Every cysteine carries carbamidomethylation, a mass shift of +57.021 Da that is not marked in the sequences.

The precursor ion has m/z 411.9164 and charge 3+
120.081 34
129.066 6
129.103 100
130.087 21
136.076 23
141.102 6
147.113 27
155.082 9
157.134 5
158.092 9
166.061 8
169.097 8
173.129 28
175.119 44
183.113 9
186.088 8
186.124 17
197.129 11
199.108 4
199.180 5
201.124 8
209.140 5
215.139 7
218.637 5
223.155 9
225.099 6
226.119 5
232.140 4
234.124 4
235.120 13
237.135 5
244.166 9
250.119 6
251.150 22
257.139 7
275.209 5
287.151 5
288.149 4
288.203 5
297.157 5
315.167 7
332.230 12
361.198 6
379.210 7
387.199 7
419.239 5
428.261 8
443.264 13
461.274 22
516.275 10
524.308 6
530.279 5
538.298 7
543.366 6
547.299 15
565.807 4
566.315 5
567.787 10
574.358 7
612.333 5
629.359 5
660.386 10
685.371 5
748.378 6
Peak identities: 147.11 = y1 +K | 275.21 = y2 +K | 332.23 = y3 +G | 461.27 = y4 +E | 574.36 = y5 +I | 169.10 = b2 +AP | 419.24 = b4 +HL | 547.30 = b5 +Q | 660.39 = b6 +L | 129.10 = y1-H2O | 130.09 = y1-NH3 | 443.26 = y4-H2O | 288.15 = b3-H2O | 530.28 = b5-NH3 | 141.10 = a2 | 297.16 = internal-EGK-H2O | 315.17 = internal-EGK | 379.21 = internal-HLQ
Call: APHLQLIEGKK
ID confidence: 99%
Modifications: none; Chemical formula: C56H96N16O15; Share of listed intensity explained: 39%; Source protein: Band 4.1-like protein 2 (EPB41L2, O43491); Location: 602-612; Protein's organism: Homo sapiens; Stretches of unproven order: A1-P2, H3-L4

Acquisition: The sample was prepared from Homo sapiens. Sample details: strain: Panc-1; material: pancreatic ductal adenocarcinoma cells; treatment: pull-down with bait Flag-PAI-1; extract: anti-Flag immunoprecipitate. The peptides result from digestion with trypsin. The peptide ions were fragmented by HCD; the mass spectrometer was Q Exactive Plus.